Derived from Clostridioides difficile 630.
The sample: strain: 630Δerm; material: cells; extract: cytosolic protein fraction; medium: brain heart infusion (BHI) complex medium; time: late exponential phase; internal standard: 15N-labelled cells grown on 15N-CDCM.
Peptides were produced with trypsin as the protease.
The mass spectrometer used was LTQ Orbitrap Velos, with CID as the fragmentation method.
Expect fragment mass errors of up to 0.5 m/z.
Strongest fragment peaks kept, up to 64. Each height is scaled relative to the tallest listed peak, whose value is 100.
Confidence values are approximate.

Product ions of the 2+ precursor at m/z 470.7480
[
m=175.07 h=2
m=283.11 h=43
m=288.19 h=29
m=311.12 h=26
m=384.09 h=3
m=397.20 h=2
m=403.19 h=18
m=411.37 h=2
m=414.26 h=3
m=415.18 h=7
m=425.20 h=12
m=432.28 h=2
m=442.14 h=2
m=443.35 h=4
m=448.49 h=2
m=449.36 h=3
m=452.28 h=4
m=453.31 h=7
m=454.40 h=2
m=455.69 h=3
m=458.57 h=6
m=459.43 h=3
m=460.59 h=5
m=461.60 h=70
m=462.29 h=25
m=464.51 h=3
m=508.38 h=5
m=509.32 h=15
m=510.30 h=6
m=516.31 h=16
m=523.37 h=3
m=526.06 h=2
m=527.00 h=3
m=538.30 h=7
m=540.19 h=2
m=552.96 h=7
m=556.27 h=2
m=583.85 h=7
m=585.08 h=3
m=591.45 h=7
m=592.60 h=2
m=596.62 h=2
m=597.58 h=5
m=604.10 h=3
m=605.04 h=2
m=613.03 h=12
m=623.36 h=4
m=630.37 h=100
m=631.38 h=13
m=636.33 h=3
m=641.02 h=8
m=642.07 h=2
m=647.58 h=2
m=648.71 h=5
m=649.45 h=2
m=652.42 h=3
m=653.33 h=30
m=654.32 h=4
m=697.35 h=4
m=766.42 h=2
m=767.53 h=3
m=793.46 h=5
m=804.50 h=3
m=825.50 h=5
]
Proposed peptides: {"FYNIDIR": "99%"}
Mods: none | Formula: C44H65N11O12 | Theoretical neutral mass: 939.4814 Da | Precursor mass error: +0.0 ppm | Intensity explained: 64% | Source protein: UDP-glucose 4-epimerase (galE, Q183E8) | Location: 54-60 | Neutral mass: 939.481 Da | Residues whose order the peaks leave open: none
Fragment ions: y1+ = 175.07 | y2+ = 288.19 | y3+ = 403.19 | y4+ = 516.31 | y5+ = 630.37 | y6+ = 793.46 | b2+ = 311.12 | b3+ = 425.20 | b4+ = 538.30 | b5+ = 653.33 | b6+ = 766.42 | b5-NH3+ = 636.33 | a2+ = 283.11 | prec-H2O++ = 461.60 | y5+ 13C = 631.38 | b5+ 13C = 654.32